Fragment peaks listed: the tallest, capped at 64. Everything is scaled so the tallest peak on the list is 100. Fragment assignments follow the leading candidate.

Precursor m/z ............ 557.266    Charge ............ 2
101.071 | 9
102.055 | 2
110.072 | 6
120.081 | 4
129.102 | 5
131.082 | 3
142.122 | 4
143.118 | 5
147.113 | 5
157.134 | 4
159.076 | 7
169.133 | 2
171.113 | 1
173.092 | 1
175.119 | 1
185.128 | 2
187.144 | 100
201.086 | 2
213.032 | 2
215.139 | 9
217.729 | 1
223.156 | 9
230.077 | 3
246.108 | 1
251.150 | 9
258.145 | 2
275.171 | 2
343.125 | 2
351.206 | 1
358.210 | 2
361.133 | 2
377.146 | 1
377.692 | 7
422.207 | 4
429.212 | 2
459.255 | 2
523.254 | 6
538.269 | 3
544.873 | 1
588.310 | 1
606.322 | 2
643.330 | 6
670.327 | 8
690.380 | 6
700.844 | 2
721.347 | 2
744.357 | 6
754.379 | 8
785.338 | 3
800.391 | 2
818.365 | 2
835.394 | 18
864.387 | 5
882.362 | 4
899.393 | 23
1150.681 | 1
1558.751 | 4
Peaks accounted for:
ion	m/z
Imm-Q	101.071
Imm-F	120.081
y1-H2O	129.102
y1	147.113
a2	187.144
b2	215.139
internal ND	230.077
y2-NH3	258.145
y2	275.171
y3-CH4SO	358.210
internal NDF	377.146
y3	422.207
y4-CH4SO	459.255
y4	523.254
y5-CH4SO	606.322
y5	670.327
y6-CH4SO	721.347
y7-CH4SO	835.394
y7-NH3	882.362
y7	899.393
Best hit: TINDFTM[+15.9949]QK
Match probability: 99%
Could also be: none found
Molecular formula: C47H76N12O17S | Calculated mass: 1112.5172 Da | Share of listed intensity explained: 62% | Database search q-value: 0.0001 | Observed mass: 1112.517 Da

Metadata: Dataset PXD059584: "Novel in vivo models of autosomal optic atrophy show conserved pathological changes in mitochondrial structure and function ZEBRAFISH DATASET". Organism(s): Danio rerio. The digest was prepared with trypsin. For these measurements the instrument was Q Exactive. These are deconvoluted peaks, so an ion of higher charge, the precursor included, can appear at its 1+ m/z.